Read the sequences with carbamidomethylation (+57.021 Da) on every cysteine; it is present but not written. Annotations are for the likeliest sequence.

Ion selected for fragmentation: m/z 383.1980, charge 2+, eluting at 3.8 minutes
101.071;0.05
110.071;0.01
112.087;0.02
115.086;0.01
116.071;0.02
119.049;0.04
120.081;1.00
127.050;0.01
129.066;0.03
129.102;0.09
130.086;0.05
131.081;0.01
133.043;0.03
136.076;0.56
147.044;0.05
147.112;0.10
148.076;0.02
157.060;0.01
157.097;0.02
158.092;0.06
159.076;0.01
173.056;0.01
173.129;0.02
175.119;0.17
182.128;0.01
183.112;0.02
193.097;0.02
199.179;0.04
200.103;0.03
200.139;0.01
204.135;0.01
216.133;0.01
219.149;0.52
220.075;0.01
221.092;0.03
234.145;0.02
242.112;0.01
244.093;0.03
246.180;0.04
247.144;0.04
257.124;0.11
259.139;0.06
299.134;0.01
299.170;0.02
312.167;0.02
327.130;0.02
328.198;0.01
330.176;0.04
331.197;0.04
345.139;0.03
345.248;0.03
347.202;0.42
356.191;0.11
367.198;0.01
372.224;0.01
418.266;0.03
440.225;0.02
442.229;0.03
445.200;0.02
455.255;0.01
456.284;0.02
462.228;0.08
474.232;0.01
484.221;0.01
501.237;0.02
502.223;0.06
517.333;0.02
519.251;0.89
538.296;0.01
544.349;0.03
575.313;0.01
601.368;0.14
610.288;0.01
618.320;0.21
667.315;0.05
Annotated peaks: 175.119 -> y1, 347.202 -> y3, 462.228 -> y4, 519.251 -> y5, 618.320 -> y6, 247.144 -> b2, 158.092 -> y1-NH3, 259.139 -> y2-NH3, 330.176 -> y3-NH3, 445.200 -> y4-NH3, 501.237 -> y5-H2O, 502.223 -> y5-NH3, 219.149 -> a2, 129.102 -> internal-VG-CO, 157.097 -> internal-VG, 173.056 -> internal-GD, 244.093 -> internal-GDA, 345.139 -> internal-GDAT, 112.087 -> immonium R-NH3, 120.081 -> immonium F
Suggested sequence: FVGDATR
Reliability: secure
Precursor error: -0.3 ppm
Explained intensity: 64%
Observed mass: 764.381 Da
Residues the ladder does not order: A5-T6

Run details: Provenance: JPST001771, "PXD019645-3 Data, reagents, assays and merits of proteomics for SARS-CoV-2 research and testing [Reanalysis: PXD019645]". Cleavage enzyme: trypsin. What were the spectra measured on? Orbitrap Fusion Lumos.